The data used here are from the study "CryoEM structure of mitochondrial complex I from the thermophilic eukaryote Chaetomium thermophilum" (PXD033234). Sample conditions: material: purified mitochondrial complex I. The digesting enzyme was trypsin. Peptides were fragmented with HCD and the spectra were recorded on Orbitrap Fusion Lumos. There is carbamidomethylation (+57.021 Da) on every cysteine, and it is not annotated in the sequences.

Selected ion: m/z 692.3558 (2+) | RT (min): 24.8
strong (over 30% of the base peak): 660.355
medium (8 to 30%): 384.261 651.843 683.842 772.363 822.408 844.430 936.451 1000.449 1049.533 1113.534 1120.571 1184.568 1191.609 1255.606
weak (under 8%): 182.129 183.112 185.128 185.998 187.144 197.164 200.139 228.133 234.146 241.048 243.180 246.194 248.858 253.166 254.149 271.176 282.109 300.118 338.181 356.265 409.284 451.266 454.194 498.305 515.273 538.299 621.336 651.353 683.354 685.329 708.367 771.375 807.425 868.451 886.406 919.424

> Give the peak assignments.
338.181 y2 +YR; 451.266 y3 +L; 538.299 y4 +S; 685.329 y5 +M[Oxidation]; 772.363 y6 +S; 886.406 y7 +N; 1000.449 y8 +N; 1113.534 y9 +L; 1184.568 y10 +A; 1255.606 y11 +A; 200.139 b2 +KA; 271.176 b3 +A; 384.261 b4 +L; 498.305 b5 +N; 621.336 y5-CH4SO; 708.367 y6-CH4SO; 822.408 y7-CH4SO; 936.451 y8-CH4SO; 1049.533 y9-CH4SO; 1120.571 y10-CH4SO; 1191.609 y11-CH4SO; 182.129 b2-H2O; 183.112 b2-NH3; 253.166 b3-H2O; 254.149 b3-NH3; 243.180 a3; 356.265 a4; 660.355 p-CH4SO(2+); 683.354 p-H2O(2+); 683.842 p-NH3(2+)

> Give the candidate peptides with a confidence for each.
1. KAALNNSM[Oxidation]SLYR, confident

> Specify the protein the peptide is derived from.
Succinate dehydrogenase [ubiquinone] iron-sulfur subunit, mitochondrial (CTHT_0054850, G0SBU7, Chaetomium thermophilum), residues 246 to 257.

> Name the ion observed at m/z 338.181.
m/z 338.181 is identified as y2, representing the last 2 residues (YR), charge 1+.